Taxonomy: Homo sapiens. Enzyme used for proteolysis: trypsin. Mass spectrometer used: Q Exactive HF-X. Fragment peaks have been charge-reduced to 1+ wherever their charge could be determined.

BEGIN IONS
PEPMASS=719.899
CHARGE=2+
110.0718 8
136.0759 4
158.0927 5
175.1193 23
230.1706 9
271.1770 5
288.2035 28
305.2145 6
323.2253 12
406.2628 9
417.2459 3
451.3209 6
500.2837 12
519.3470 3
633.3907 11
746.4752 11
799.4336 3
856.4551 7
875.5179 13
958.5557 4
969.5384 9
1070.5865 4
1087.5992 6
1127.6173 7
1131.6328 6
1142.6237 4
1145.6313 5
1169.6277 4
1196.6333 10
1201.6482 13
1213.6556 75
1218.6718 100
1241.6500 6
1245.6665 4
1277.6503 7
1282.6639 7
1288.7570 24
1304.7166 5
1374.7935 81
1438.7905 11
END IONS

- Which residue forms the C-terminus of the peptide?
  Arginine (R)

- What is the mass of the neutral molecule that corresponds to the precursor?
  The m/z less the proton mass (1.00728), all multiplied by 2, is 1437.783 Da.

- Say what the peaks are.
  y1-NH3 at 158.0927 | y1 at 175.1193 | y2-NH3 at 271.1770 | y2 at 288.2035 | intact tag at 305.2145 | b1 at 406.2628 | y3 at 417.2459 | y4-CH4SO at 500.2837 | b2 at 519.3470 | b4 at 633.3907 | b5 at 746.4752 | y7-CH4SO at 799.4336 | y8-CH4SO at 856.4551 | b6 at 875.5179 | b7-CH4SO at 958.5557 | y9-CH4SO at 969.5384 | b8-CH4SO at 1087.5992 | p at 1438.7905

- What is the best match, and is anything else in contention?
  [+304.2071]-TLGGLEM[+15.9949]ELR - firm, 99%

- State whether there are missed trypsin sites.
  No.

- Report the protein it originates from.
  Hypoxia up-regulated protein 1 (HYOU1, Q9Y4L1), residues 269 to 278.

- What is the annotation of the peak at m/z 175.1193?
  Peak at m/z 175.1193, assigned y1: the last residue (R), charge 1+.

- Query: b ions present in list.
  b1, b2, b4, b5 and b6.